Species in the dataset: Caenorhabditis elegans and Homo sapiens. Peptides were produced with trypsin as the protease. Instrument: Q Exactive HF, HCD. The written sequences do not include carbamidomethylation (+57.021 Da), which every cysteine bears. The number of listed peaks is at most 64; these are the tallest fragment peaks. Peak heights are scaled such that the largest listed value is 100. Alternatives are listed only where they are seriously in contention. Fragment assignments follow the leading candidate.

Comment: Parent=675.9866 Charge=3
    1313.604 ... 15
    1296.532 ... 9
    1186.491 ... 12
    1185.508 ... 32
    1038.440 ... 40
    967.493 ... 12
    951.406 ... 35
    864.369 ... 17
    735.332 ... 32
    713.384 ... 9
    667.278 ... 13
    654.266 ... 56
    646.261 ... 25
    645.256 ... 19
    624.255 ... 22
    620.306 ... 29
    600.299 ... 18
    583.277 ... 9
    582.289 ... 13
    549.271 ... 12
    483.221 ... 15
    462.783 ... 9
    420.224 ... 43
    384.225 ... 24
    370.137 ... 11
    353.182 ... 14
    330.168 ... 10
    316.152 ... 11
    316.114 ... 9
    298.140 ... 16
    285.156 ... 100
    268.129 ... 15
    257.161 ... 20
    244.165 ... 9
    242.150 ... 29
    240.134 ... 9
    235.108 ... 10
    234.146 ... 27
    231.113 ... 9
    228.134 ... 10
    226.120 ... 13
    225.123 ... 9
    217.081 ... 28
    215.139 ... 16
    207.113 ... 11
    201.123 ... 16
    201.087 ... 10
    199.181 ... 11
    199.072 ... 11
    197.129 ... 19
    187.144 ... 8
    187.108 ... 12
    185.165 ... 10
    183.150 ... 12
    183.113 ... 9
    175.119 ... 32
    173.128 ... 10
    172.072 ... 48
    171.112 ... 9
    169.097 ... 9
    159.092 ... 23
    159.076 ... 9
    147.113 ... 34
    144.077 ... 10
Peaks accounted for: 147.11 y_1; 234.15 y_2; 420.22 y_3; 549.27 y_4; 620.31 y_5; 735.33 y_6; 864.37 y_7; 951.41 y_8; 1038.44 y_9; 1185.51 y_10; 172.07 b_2; 285.16 b_3; 384.23 b_4; 600.30 b_6; 713.38 b_7; 1296.53 y_11-NH3; 268.13 b_3-NH3; 582.29 b_6-H2O; 583.28 b_6-NH3; 144.08 a_2; 257.16 a_3; 169.10 VS-H2O internal; 171.11 GL internal; 187.11 VS internal; 199.07 SE-H2O internal; 201.09 AE internal; 207.11 FS-CO internal; 217.08 SE internal; 235.11 FS internal; 242.15 IQ internal; 298.14 VSE-H2O internal; 316.11 EDA internal; 316.15 VSE internal; 330.17 SEI internal; 159.09 imm(W)
Proposed peptide: NGLVSEIQFSSEDAEWSK
How sure: 0.99
Lower-ranked matches: nothing close
PTMs: none | Molecular formula: C88H132N22O33 | Calculated monoisotopic mass: 2024.9327 Da | Mass error: +2.6 ppm | Cleavages seen: 15 of 17 | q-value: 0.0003 | Observed mass: 2024.938 Da